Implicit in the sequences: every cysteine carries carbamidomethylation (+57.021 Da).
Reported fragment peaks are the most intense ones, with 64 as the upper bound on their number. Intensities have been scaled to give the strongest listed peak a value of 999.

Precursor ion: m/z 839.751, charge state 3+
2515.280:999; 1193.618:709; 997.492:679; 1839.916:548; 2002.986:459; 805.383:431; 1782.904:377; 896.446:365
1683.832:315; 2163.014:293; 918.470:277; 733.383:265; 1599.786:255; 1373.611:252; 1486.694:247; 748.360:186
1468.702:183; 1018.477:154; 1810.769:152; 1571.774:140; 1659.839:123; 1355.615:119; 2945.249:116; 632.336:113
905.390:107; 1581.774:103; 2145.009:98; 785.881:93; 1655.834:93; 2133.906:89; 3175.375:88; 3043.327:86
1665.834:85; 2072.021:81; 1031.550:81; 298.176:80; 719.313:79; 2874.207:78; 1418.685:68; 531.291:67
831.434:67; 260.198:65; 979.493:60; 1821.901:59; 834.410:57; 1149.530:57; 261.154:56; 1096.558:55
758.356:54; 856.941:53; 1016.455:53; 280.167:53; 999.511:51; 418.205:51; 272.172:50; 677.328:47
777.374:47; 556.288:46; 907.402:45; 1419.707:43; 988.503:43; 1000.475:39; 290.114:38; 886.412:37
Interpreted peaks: y(6) at 748.36 | y(7) +G at 805.38 | y(8) +I at 918.47 | y(9) +L at 1031.55 | b(11) at 1373.61 | b(12) +I at 1486.69 | b(13) +L at 1599.79 | b(14)^2+ +I at 856.94 | b(11)-18 at 1355.62 | b(12)-18 at 1468.70 | b(13)-18 at 1581.77 | a(13) at 1571.77
Peptide candidates:
  ETHKFESHYVDILIGPYPESR, 0.90
Calculated mass: 2516.2336 Da
Share of listed intensity explained: 22%
Bond coverage: 5 of 20
Taxon: Nematostella vectensis

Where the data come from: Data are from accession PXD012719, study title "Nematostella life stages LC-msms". Sample organism: Nematostella vectensis. The study compares proteomes, especially toxin abundances, across life stages of the sea anemone Nematostella vectensis. Unfertilized eggs (4 replicates) were re-run separately from other stages to avoid carry-over of abundant adult toxins, and one adult female sample was re-run for comparability with the earlier dataset. Enzymatic digestion was performed using trypsin. What were the spectra measured on? Q Exactive. Multiply charged fragments may be listed at their singly charged m/z, since the data were charge-deconvoluted.